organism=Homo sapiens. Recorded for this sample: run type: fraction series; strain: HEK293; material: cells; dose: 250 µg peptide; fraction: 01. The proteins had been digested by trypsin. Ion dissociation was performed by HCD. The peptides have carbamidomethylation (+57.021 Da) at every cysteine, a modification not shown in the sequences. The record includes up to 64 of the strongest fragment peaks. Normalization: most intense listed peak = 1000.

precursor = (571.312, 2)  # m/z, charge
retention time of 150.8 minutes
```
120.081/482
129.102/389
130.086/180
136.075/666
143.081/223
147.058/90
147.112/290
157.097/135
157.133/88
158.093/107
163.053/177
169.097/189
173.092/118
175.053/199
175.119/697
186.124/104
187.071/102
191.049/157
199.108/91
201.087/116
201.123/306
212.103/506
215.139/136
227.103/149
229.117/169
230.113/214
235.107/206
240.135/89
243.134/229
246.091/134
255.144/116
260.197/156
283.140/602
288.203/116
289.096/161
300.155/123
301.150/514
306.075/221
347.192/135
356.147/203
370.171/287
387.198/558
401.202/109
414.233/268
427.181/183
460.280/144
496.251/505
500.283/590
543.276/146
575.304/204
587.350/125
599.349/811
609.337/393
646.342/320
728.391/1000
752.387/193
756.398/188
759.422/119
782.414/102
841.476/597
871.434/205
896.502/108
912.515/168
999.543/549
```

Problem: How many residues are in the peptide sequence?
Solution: Length: 10 residues.

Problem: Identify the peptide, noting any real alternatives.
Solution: [Carbamyl]-VSALEVLPDR
Posterior probability: 0.99
Alternatives: none

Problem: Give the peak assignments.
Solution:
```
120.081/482 [?]
129.102/389 [?]
130.086/180 [?]
136.075/666 [?]
143.081/223 [b1]
147.058/90 [?]
147.112/290 [?]
157.097/135 [?]
157.133/88 [?]
158.093/107 [y1-NH3]
163.053/177 [?]
169.097/189 [?]
173.092/118 [?]
175.053/199 [?]
175.119/697 [y1]
186.124/104 [?]
187.071/102 [?]
191.049/157 [?]
199.108/91 [?]
201.087/116 [?]
201.123/306 [int. EV-CO]
212.103/506 [b2-H2O]
215.139/136 [int. LE-CO]
227.103/149 [?]
229.117/169 [int. EV]
230.113/214 [b2]
235.107/206 [?]
240.135/89 [?]
243.134/229 [int. LE]
246.091/134 [?]
255.144/116 [?]
260.197/156 [?]
283.140/602 [b3-H2O]
288.203/116 [?]
289.096/161 [?]
300.155/123 [?]
301.150/514 [b3]
306.075/221 [?]
347.192/135 [?]
356.147/203 [?]
370.171/287 [y3-NH3]
387.198/558 [y3]
401.202/109 [int. SALE]
414.233/268 [b4]
427.181/183 [?]
460.280/144 [?]
496.251/505 [?]
500.283/590 [y4]
543.276/146 [b5]
575.304/204 [?]
587.350/125 [?]
599.349/811 [y5]
609.337/393 [?]
646.342/320 [?]
728.391/1000 [y6]
752.387/193 [?]
756.398/188 [?]
759.422/119 [?]
782.414/102 [?]
841.476/597 [y7]
871.434/205 [?]
896.502/108 [?]
912.515/168 [y8]
999.543/549 [y9]
```

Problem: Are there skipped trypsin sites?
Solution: It has none.

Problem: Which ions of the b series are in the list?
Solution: b1, b2, b3, b4 and b5.